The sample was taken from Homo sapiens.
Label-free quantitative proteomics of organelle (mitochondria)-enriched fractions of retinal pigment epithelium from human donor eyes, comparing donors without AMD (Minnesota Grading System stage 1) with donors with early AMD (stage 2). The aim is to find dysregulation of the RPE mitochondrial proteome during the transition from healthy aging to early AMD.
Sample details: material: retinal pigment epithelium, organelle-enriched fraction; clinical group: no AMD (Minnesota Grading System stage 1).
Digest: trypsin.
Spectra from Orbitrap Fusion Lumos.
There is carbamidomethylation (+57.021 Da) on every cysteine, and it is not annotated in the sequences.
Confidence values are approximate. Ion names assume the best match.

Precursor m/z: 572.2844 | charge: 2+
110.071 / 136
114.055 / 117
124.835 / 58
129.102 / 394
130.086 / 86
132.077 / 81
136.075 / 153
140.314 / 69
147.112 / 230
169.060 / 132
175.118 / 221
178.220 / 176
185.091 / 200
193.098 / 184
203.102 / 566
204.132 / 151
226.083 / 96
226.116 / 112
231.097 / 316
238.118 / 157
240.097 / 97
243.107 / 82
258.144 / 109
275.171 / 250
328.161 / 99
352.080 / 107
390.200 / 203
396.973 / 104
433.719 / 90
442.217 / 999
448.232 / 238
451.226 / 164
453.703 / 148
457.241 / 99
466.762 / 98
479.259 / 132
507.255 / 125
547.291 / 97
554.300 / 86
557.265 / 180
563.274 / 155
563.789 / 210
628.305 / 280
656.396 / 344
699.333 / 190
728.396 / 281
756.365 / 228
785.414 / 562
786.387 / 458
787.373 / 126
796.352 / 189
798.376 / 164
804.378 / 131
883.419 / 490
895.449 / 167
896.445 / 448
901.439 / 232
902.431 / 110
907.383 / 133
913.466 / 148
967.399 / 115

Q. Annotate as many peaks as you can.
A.
| m/z | ion |
|---|---|
| 147.112 | y1 |
| 275.171 | y2 |
| 390.200 | y3 |
| 728.396 | y6 |
| 785.414 | y7 |
| 913.466 | y8 |
| 457.241 | y8²⁺ |
| 231.097 | b2 |
| 129.102 | y1-H2O |
| 130.086 | y1-NH3 |
| 258.144 | y2-NH3 |
| 895.449 | y8-H2O |
| 896.445 | y8-NH3 |
| 448.232 | y8-H2O²⁺ |
| 203.102 | a2 |
| 563.274 | precursor-H2O²⁺ |

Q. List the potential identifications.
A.
1. TEQGPQIDQK (confidence 99%)

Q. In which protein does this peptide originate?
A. Retinaldehyde dehydrogenase 3 (ALDH1A3, P47895), residues 351 to 360.

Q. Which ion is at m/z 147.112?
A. m/z 147.112 is labelled y1, which refers to the last residue (K), charge 1+.

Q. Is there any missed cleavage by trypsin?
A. No.

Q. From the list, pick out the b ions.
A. b2.